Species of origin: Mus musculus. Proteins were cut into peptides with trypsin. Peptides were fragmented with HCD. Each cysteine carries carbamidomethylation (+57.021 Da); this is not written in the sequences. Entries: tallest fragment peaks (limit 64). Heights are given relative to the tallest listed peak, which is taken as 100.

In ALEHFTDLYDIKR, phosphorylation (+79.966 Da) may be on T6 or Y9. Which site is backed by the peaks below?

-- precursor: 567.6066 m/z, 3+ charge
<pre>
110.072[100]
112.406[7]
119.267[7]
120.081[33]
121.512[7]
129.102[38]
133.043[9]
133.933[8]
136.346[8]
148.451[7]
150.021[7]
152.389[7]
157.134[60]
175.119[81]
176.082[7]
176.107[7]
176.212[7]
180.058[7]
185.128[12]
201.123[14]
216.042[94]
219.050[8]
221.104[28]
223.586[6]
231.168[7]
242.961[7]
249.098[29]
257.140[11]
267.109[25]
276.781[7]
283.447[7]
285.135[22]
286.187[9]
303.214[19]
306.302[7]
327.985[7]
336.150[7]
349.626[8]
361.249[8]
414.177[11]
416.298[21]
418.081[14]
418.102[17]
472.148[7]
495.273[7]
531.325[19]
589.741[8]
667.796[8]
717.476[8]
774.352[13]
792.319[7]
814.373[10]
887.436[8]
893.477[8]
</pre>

So it is Y9: ALEHFTDLY(+79.97)DIKR. On the basis of y5 at 774.352, b7 at 814.373 and y6 at 887.436, the site that fits is Y9, not T6.

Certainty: confident
Peak labels: 175.119 y1, 303.214 y2, 416.298 y3, 531.325 y4, 774.352 y5, 887.436 y6, 185.128 b2, 814.373 b7, 286.187 y2-NH3, 157.134 a2, 249.098 internal EH-H2O, 257.140 internal HF-CO, 267.109 internal EH, 285.135 internal HF, 414.177 internal EHF, 472.148 internal DLY(+79.97), 110.072 Imm-H, 120.081 Imm-F, 216.042 Imm-Y(ph)